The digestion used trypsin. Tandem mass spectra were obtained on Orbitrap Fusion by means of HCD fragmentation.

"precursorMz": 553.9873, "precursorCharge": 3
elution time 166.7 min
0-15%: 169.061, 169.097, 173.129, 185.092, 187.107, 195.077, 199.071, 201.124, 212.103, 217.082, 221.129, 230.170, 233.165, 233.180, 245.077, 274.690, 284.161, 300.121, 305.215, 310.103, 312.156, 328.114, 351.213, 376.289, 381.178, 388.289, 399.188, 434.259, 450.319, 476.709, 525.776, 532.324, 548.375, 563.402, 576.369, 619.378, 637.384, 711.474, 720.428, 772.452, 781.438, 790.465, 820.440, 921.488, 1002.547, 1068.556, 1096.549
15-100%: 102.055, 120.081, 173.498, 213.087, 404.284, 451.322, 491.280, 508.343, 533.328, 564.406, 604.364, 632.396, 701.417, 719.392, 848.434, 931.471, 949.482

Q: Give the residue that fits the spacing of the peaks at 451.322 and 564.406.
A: It works out to 113.084, which fits leucine or isoleucine (L/I) (residue mass 113.084).

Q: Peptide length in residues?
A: 9 residues.

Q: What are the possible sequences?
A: [TMTpro]-EGIDETFIK[TMTpro]
Confidence: firm

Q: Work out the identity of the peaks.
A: {"102.06": "immonium E", "120.08": "immonium F", "217.08": "int(DE-CO)", "245.08": "int(DE)", "305.22": "whole tag", "434.26": "b1", "451.32": "y1", "491.28": "b2", "564.41": "y2", "576.37": "a3", "604.36": "b3", "711.47": "y3", "719.39": "b4", "820.44": "a5", "848.43": "b5", "921.49": "a6", "931.47": "b6-H2O", "949.48": "b6", "1068.56": "a7", "1096.55": "b7"}

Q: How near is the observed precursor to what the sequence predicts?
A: Theory gives m/z 553.9865; the error is then +1.5 ppm.